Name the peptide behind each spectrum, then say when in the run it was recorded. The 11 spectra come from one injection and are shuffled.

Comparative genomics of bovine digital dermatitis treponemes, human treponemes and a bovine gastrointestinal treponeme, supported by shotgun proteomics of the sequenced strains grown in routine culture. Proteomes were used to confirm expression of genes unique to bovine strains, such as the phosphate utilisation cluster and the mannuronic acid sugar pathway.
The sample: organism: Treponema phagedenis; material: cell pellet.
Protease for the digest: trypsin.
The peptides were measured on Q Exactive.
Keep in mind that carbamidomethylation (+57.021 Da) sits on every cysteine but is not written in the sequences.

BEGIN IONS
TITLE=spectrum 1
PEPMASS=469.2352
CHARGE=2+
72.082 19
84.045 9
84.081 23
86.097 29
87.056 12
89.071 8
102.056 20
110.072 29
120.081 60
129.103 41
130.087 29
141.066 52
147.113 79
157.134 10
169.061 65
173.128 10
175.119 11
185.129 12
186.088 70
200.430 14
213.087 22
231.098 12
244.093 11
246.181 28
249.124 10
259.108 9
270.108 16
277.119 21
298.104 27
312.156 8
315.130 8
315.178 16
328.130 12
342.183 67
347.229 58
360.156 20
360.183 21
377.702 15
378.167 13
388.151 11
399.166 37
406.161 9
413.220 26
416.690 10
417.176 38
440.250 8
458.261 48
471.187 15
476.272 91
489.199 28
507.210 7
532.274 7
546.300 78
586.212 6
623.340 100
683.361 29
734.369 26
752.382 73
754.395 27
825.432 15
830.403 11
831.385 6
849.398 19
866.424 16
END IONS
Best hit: ANEFETVK
Conf.: 99%
Labelled peaks: 72.082: imm. V, 84.045: imm. E-H2O, 84.081: imm. K-NH3, 87.056: imm. N, 102.056: imm. E, 120.081: imm. F, 129.103: y1-H2O, 130.087: y1-NH3, 147.113: y1, 169.061: b2-NH3, 186.088: b2, 213.087: ET-H2O internal, 231.098: ET internal, 244.093: NE internal, 246.181: y2, 249.124: EF-CO internal, 259.108: EF-H2O internal, 277.119: EF internal, 298.104: b3-NH3, 315.130: b3, 347.229: y3, 360.156: FET-H2O internal, 378.167: FET internal, 388.151: EFE-H2O internal, 406.161: EFE internal, 458.261: y4-H2O, 476.272: y4, 507.210: EFET internal, 623.340: y5, 734.369: y6-H2O, 752.382: y6, 849.398: y7-NH3, 866.424: y7
tR = 27.9 min

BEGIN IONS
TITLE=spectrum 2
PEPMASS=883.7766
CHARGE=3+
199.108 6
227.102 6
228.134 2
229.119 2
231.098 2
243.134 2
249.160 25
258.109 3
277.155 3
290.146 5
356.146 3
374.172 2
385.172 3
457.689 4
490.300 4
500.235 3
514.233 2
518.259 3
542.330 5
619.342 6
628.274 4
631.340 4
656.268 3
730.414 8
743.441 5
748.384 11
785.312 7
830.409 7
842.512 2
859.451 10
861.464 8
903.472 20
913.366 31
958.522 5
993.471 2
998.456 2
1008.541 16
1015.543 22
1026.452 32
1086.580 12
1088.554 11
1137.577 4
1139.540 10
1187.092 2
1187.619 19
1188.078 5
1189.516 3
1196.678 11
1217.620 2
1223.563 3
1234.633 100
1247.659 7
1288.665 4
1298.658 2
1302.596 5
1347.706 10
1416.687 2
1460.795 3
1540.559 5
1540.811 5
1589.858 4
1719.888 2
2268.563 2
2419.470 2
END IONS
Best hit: YIPEEYHEQLIPEFLEELTTR
Conf.: 99%
Labelled peaks: 199.108: PE-CO internal, 227.102: PE internal, 243.134: LE internal, 249.160: a2, 258.109: EQ internal, 277.155: b2, 356.146: PEE internal, 374.172: PEF internal, 490.300: y4, 619.342: y5, 656.268: PEEYH internal, 748.384: y6, 785.312: PEEYHE internal, 859.451: y14²⁺, 861.464: y7, 1008.541: y8, 1137.577: y9, 1187.092: y19²⁺, 1189.516: b9, 1217.620: y10-NH3, 1234.633: y10, 1302.596: b10, 1347.706: y11, 1460.795: y12
tR = 80.0 min

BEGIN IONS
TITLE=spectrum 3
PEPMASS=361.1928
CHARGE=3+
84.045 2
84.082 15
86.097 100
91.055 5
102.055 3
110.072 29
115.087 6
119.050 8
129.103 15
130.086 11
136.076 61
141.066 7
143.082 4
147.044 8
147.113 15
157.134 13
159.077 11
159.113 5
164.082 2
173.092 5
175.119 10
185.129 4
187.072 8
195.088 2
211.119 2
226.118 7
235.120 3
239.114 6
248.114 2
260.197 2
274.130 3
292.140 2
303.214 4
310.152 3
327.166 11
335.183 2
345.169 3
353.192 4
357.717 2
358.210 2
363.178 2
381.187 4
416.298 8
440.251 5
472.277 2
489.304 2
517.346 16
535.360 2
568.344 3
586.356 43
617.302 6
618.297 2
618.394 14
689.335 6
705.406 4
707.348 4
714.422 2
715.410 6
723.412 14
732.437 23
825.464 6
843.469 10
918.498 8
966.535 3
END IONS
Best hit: YGENTTLKR
Conf.: 99%
Labelled peaks: 84.045: imm. E-H2O, 84.082: imm. K-NH3, 86.097: imm. L/I, 102.055: imm. E, 136.076: imm. Y, 159.077: GE-CO internal, 175.119: y1, 187.072: GE internal, 303.214: y2, 357.717: y6-H2O²⁺, 358.210: y6-NH3²⁺, 416.298: y3, 517.346: y4, 618.394: y5, 714.422: y6-H2O, 715.410: y6-NH3, 732.437: y6, 843.469: y7-H2O, 918.498: y8
Another precursor seems to contribute: LAATHPQTIK, 3+, precursor 360.55. Ions: 147.113: y1, 185.129: b2, 260.197: y2, 489.304: y4, 586.356: y5, 723.412: y6, 966.535: y9
tR = 19.4 min

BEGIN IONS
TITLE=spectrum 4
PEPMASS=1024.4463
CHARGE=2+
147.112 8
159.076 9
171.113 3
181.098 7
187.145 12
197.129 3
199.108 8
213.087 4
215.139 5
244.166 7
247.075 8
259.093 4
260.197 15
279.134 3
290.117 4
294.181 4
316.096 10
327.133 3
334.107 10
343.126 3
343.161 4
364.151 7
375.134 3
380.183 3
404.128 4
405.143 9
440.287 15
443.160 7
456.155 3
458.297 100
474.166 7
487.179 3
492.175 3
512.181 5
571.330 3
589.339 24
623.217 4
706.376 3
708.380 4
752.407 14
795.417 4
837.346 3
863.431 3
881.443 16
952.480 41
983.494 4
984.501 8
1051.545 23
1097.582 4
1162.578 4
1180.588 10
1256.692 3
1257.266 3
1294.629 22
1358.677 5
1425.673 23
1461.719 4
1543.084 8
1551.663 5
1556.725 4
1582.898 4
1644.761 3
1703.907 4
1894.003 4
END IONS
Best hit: SAMDSMMNEVAEYMPTIK
Conf.: 99%
Labelled peaks: 147.112: y1, 159.076: b2, 171.113: VA internal, 181.098: PT-H2O internal, 187.145: TI-CO internal, 197.129: TI-H2O internal, 199.108: PT internal, 215.139: TI internal, 247.075: MD internal, 260.197: y2, 290.117: b3, 316.096: MDS-H2O internal, 334.107: MDS internal, 343.161: NEV internal, 364.151: AEY internal, 375.134: MNE internal, 405.143: b4, 440.287: y4-H2O, 458.297: y4, 474.166: b5-H2O, 492.175: b5, 571.330: y5-H2O, 589.339: y5, 623.217: b6, 752.407: y6, 863.431: y7-H2O, 881.443: y7, 952.480: y8, 1051.545: y9, 1162.578: y10-H2O, 1180.588: y10, 1294.629: y11, 1425.673: y12, 1556.725: y13
tR = 79.7 min

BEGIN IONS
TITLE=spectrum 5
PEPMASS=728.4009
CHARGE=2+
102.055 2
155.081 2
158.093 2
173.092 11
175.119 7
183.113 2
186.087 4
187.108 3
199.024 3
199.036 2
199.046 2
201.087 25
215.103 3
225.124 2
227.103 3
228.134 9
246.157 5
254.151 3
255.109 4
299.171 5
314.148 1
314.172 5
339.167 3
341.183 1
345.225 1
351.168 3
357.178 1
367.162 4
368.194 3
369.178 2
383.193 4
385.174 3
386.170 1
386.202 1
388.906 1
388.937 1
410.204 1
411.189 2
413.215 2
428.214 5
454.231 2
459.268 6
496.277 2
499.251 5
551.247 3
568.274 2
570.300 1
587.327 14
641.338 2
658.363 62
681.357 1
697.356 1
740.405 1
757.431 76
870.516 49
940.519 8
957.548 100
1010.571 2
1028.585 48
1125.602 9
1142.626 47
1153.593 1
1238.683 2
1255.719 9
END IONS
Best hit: AELNASLVAQNVAR
Conf.: 99%
Labelled peaks: 102.055: imm. E, 158.093: y1-NH3, 173.092: a2, 175.119: y1, 186.087: NA internal, 201.087: b2, 228.134: LN internal, 246.157: y2, 299.171: LNA internal, 314.148: AQN internal, 314.172: b3, 339.167: ELN-H2O internal, 345.225: y3, 357.178: ELN internal, 386.202: LNAS internal, 410.204: b4-H2O, 411.189: b4-NH3, 413.215: VAQN internal, 428.214: b4, 459.268: y4, 499.251: b5, 568.274: b6-H2O, 570.300: y5-NH3, 587.327: y5, 641.338: y6-NH3, 658.363: y6, 681.357: b7-H2O, 740.405: y7-NH3, 757.431: y7, 870.516: y8, 940.519: y9-NH3, 957.548: y9, 1010.571: y10-H2O, 1028.585: y10, 1125.602: y11-NH3, 1142.626: y11, 1238.683: y12-NH3, 1255.719: y12
tR = 46.0 min

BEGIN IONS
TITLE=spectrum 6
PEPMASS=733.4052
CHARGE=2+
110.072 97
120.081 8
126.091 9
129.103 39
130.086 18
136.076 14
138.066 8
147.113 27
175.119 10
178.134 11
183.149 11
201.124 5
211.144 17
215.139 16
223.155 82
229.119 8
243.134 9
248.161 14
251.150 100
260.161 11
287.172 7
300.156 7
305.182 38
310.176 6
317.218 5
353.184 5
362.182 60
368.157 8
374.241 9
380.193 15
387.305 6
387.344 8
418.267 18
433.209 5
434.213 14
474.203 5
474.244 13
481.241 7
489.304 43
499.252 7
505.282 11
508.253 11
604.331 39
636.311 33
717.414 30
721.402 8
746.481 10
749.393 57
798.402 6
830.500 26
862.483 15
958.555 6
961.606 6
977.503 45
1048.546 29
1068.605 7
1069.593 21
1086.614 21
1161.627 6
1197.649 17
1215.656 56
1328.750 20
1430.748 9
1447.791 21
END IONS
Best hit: HLEQQLIDALGTK
Conf.: 99%
Labelled peaks: 110.072: imm. H, 129.103: y1-H2O, 130.086: y1-NH3, 147.113: y1, 201.124: ID-CO internal, 215.139: LE-CO internal, 223.155: a2, 229.119: ID internal, 243.134: LE internal, 248.161: y2, 251.150: b2, 287.172: y3-H2O, 300.156: IDA internal, 305.182: y3, 362.182: b3-H2O, 380.193: b3, 418.267: y4, 489.304: y5, 499.252: LEQQ internal, 508.253: b4, 604.331: y6, 636.311: b5, 717.414: y7, 721.402: a6, 749.393: b6, 830.500: y8, 862.483: b7, 958.555: y9, 977.503: b8, 1048.546: b9, 1068.605: y10-H2O, 1069.593: y10-NH3, 1086.614: y10, 1161.627: b10, 1197.649: y11-H2O, 1215.656: y11, 1328.750: y12
tR = 50.7 min

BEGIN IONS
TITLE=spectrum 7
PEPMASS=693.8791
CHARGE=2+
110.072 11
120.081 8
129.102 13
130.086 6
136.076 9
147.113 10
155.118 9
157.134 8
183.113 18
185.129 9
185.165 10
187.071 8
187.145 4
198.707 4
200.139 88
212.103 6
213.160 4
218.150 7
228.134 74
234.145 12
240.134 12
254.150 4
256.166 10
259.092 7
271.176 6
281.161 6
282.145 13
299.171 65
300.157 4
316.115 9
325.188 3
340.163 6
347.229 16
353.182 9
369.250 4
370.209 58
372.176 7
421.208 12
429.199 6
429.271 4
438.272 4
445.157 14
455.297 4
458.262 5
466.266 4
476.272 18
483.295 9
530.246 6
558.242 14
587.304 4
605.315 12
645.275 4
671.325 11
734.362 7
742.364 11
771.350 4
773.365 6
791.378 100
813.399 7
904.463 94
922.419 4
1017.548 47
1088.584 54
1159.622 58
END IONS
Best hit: NLAAIIGEEELSK
Conf.: 99%
Labelled peaks: 129.102: y1-H2O, 130.086: y1-NH3, 147.113: y1, 157.134: LA-CO internal, 185.129: LA internal, 187.071: GE internal, 200.139: a2, 228.134: b2, 234.145: y2, 256.166: LAA internal, 259.092: EE internal, 271.176: a3, 281.161: b3-H2O, 282.145: b3-NH3, 299.171: b3, 300.157: IGE internal, 316.115: GEE internal, 347.229: y3, 353.182: b4-NH3, 369.250: LAAI internal, 370.209: b4, 372.176: EEL internal, 429.199: IGEE internal, 445.157: GEEE internal, 455.297: a5, 458.262: y4-H2O, 466.266: b5-NH3, 476.272: y4, 483.295: b5, 587.304: y5-H2O, 605.315: y5, 734.362: y6, 773.365: y7-H2O, 791.378: y7, 904.463: y8, 1017.548: y9, 1088.584: y10, 1159.622: y11
tR = 57.4 min

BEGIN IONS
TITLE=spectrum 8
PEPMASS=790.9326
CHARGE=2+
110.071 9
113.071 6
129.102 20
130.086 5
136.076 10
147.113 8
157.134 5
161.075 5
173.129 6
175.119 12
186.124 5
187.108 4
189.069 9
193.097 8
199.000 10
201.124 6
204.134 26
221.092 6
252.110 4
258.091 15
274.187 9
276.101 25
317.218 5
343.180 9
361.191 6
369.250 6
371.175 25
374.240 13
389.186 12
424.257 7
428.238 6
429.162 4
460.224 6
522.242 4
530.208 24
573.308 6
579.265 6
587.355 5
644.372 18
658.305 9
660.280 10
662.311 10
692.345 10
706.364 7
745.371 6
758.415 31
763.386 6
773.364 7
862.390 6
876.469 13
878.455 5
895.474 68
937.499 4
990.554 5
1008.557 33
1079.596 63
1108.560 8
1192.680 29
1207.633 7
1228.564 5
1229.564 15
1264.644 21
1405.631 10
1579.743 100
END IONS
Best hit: GMSLIALHNGGGVGIGK
Conf.: 99%
Labelled peaks: 110.071: imm. H, 129.102: y1-H2O, 130.086: y1-NH3, 147.113: y1, 161.075: a2, 173.129: SL-CO internal, 186.124: y2-H2O, 187.108: y2-NH3, 189.069: b2, 201.124: SL internal, 204.134: y2, 252.110: HN internal, 258.091: b3-H2O, 276.101: b3, 317.218: y3, 361.191: a4, 371.175: b4-H2O, 374.240: y4, 389.186: b4, 573.308: b6, 587.355: y7, 644.372: y8, 758.415: y9, 878.455: y10-NH3, 895.474: y10, 937.499: b9, 1008.557: y11, 1079.596: y12, 1108.560: b12, 1192.680: y13, 1207.633: b13, 1264.644: b14
Another precursor seems to contribute: MHDYLIYTNEDDAEGESDVR, 3+, precursor 791.34. Ions: 175.119: y1, 274.187: y2, 660.280: b5, 662.311: y6, 773.364: b6, 862.390: y8
tR = 47.2 min

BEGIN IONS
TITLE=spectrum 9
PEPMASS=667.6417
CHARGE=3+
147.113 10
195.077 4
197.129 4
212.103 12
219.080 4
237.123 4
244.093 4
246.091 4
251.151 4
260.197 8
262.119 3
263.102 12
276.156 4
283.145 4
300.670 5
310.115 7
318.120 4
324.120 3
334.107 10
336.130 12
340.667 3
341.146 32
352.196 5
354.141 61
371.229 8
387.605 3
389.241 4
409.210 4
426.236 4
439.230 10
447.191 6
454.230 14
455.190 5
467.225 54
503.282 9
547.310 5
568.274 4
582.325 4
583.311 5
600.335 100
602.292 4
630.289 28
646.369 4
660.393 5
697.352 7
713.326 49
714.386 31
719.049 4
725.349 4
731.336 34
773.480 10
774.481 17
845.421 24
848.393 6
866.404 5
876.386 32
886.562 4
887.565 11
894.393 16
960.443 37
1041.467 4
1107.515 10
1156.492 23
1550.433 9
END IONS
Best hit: DTHIYTYFDMNPNELK
Conf.: 99%
Labelled peaks: 147.113: y1, 212.103: NP internal, 244.093: NE internal, 246.091: MN internal, 251.151: HI internal, 260.197: y2, 263.102: FD internal, 300.670: y5²⁺, 336.130: b3-H2O, 341.146: PNE internal, 352.196: THI internal, 354.141: b3, 371.229: y3-H2O, 389.241: y3, 439.230: a4, 454.230: PNEL internal, 455.190: NPNE internal, 467.225: b4, 503.282: y4, 582.325: y5-H2O, 583.311: y5-NH3, 600.335: y5, 602.292: a5, 630.289: b5, 697.352: y6-NH3, 713.326: b6-H2O, 731.336: b6, 845.421: y7, 866.404: a7, 876.386: b7-H2O, 894.393: b7, 960.443: y8, 1041.467: b8, 1107.515: y9, 1156.492: b9
Another precursor seems to contribute: ADM(ox)LIILTAVEK, 2+, precursor 666.88. Ions: 276.156: y2, 334.107: b3, 447.191: b4, 547.310: y5, 660.393: y6, 773.480: y7, 886.562: y8
tR = 60.7 min

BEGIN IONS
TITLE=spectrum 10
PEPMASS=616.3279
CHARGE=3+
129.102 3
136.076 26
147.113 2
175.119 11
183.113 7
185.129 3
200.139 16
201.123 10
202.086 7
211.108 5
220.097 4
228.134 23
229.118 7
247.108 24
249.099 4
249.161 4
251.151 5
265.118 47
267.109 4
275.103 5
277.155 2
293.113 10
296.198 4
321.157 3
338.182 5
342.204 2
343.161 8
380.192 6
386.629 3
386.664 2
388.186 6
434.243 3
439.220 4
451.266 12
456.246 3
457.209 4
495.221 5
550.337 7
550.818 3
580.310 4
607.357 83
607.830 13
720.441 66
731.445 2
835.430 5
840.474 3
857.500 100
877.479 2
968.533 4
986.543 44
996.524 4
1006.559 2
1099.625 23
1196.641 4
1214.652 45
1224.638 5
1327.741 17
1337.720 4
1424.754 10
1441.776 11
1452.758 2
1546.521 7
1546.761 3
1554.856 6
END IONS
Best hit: EYLNIDLEHLGVIYR
Conf.: 99%
Labelled peaks: 136.076: imm. Y, 175.119: y1, 200.139: LN-CO internal, 201.123: ID-CO internal, 228.134: LN internal, 229.118: ID internal, 249.099: EH-H2O internal, 249.161: YL-CO internal, 251.151: HL internal, 265.118: a2, 267.109: EH internal, 275.103: b2-H2O, 277.155: YL internal, 293.113: b2, 321.157: y2-NH3, 338.182: y2, 342.204: IDL internal, 343.161: NID internal, 380.192: LEH internal, 388.186: b3-H2O, 434.243: y3-NH3, 451.266: y3, 456.246: LNID internal, 495.221: DLEH internal, 550.337: y4, 607.357: y5, 607.830: y10²⁺, 720.441: y6, 840.474: y7-NH3, 857.500: y7, 968.533: y8-H2O, 986.543: y8, 1099.625: y9, 1196.641: y10-H2O, 1214.652: y10, 1327.741: y11, 1424.754: y12-NH3, 1441.776: y12, 1554.856: y13
tR = 67.8 min

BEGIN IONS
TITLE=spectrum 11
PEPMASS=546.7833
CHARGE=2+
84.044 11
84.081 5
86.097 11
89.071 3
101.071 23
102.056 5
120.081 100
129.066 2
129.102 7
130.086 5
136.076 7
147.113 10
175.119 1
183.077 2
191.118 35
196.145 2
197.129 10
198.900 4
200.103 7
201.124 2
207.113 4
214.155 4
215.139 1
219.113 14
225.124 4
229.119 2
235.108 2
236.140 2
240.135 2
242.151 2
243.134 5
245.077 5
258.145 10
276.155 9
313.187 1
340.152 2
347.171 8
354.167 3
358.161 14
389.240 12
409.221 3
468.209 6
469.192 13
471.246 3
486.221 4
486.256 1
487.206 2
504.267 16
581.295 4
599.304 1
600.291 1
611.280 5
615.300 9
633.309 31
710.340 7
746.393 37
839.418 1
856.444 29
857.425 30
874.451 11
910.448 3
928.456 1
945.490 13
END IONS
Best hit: FAQIEDLEK
Conf.: 99%
Labelled peaks: 84.044: imm. E-H2O, 84.081: imm. K-NH3, 86.097: imm. L/I, 101.071: imm. Q, 102.056: imm. E, 120.081: imm. F, 129.102: y1-H2O, 130.086: y1-NH3, 147.113: y1, 191.118: a2, 200.103: AQ internal, 201.124: DL-CO internal, 214.155: QI-CO internal, 215.139: IE-CO internal, 219.113: b2, 225.124: IE-H2O internal, 229.119: DL internal, 242.151: QI internal, 243.134: IE internal, 245.077: ED internal, 258.145: y2-H2O, 276.155: y2, 313.187: AQI internal, 340.152: IED-H2O internal, 347.171: b3, 358.161: IED internal, 389.240: y3, 471.246: IEDL internal, 486.221: QIED internal, 486.256: y4-H2O, 487.206: EDLE internal, 504.267: y4, 615.300: y5-H2O, 633.309: y5, 746.393: y6, 856.444: y7-H2O, 857.425: y7-NH3, 874.451: y7, 945.490: y8
tR = 44.1 min